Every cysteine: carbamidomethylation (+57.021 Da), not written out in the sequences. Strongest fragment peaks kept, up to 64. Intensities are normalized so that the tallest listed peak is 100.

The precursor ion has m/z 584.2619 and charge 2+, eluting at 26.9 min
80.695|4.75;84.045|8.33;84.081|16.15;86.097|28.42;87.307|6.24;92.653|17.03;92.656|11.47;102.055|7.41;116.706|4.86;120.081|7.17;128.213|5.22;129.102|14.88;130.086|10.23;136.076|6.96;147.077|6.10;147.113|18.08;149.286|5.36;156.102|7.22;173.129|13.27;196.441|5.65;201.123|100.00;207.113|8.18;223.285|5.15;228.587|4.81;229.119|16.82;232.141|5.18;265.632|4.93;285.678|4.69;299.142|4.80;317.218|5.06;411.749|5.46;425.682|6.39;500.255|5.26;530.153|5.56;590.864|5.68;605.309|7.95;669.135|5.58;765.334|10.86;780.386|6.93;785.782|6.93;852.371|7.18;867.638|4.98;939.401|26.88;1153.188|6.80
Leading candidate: DISSCCQGIK
Reliability: confident
Next best: none
Elemental formula: C45H78N14O18S2; Calculated monoisotopic mass: 1166.5060 Da; Protein match: TBC1 domain family member 4 (TBC1D4, A0A671USU1); Protein's organism: Sparus aurata; Residues the ladder does not order: D1-I2, C6-Q7, G8-I9
Fragment ions:
80.695|4.75 <?>;84.045|8.33 <imm Q-NH3>;84.081|16.15 <imm K-NH3>;86.097|28.42 <imm L/I>;87.307|6.24 <?>;92.653|17.03 <?>;92.656|11.47 <?>;102.055|7.41 <?>;116.706|4.86 <?>;120.081|7.17 <?>;128.213|5.22 <?>;129.102|14.88 <y1-H2O>;130.086|10.23 <y1-NH3>;136.076|6.96 <?>;147.077|6.10 <?>;147.113|18.08 <y1>;149.286|5.36 <?>;156.102|7.22 <?>;173.129|13.27 <?>;196.441|5.65 <?>;201.123|100.00 <a2>;207.113|8.18 <?>;223.285|5.15 <?>;228.587|4.81 <?>;229.119|16.82 <b2>;232.141|5.18 <?>;265.632|4.93 <?>;285.678|4.69 <?>;299.142|4.80 <?>;317.218|5.06 <y3>;411.749|5.46 <?>;425.682|6.39 <?>;500.255|5.26 <?>;530.153|5.56 <?>;590.864|5.68 <?>;605.309|7.95 <y5>;669.135|5.58 <?>;765.334|10.86 <y6>;780.386|6.93 <?>;785.782|6.93 <?>;852.371|7.18 <y7>;867.638|4.98 <?>;939.401|26.88 <y8>;1153.188|6.80 <?>

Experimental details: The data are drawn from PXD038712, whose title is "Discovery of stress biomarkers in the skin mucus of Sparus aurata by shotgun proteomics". Taxon: Sparus aurata. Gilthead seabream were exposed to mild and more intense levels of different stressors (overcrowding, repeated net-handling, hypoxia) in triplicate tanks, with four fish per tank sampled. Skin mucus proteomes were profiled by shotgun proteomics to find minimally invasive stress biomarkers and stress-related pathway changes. Protease for the digest: trypsin. Data were collected on Q Exactive.